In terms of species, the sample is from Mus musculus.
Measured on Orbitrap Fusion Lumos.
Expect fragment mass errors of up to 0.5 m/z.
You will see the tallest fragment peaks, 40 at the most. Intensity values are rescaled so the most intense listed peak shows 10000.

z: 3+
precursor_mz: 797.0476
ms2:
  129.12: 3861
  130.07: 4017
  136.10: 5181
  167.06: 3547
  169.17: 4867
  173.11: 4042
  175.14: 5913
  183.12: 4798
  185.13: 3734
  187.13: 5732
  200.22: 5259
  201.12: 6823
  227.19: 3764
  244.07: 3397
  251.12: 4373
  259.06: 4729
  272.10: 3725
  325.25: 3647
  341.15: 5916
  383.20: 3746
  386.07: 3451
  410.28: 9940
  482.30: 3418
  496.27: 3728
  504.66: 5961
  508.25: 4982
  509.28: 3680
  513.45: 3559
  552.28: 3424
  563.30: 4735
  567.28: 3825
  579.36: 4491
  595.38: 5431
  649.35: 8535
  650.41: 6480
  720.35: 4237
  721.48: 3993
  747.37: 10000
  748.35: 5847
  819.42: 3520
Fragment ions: none
Likeliest peptide: unassigned
Precursor neutral mass: 2388.121 Da